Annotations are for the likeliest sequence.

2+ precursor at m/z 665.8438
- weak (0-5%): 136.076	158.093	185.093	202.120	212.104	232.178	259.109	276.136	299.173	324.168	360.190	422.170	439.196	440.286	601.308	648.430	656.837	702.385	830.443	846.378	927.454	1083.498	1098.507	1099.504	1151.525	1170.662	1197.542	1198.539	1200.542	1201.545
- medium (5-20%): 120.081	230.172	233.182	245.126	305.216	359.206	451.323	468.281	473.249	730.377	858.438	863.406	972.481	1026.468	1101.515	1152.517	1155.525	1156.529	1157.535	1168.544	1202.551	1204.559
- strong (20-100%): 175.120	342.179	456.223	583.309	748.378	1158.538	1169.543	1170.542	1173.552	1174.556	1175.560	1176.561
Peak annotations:
  175.120 y1 +R
  359.206 y3 +PS
  473.249 y4 +N
  601.308 y5 +Q
  748.378 y6 +F
  863.406 y7 +D
  468.281 b1 +[+304.2071]-Y
  583.309 b2 +D
  730.377 b3 +F
  858.438 b4 +Q
  972.481 b5 +N
  158.093 y1-NH3
  245.126 y2-NH3
  342.179 y3-NH3
  456.223 y4-NH3
  846.378 y7-NH3
  440.286 a1
  702.385 a3
  830.443 a4
  656.837 parent-H2O++
  120.081 immonium F
  136.076 immonium Y
  305.216 tag ion
Assignment: [+304.2071]-YDFQNPSR
Confidence in the match: near certain, 99%
Mods: a TMTpro tag on the N-terminus; Molecular formula: C53[13C]7H88N14[15N]2O18; Monoisotopic mass: 1329.6638 Da; Intensity explained: 36%; Bonds covered: 6 of 7; Protein's organism: Mus musculus; Residues the ladder does not order: P6-S7

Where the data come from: The sample was prepared from Mus musculus. The study examines how protein solubility in mouse cerebellum changes with age, profiling soluble and insoluble (insolubilome) tissue fractions. Samples were pooled in one 18-plex TMT set, and each run is one basic pH reverse phase fraction of that pooled mix. Sample details: run type: fraction series; material: cerebellum; fraction: 64. Protease used: trypsin. Measured on Orbitrap Exploris 480 (HCD).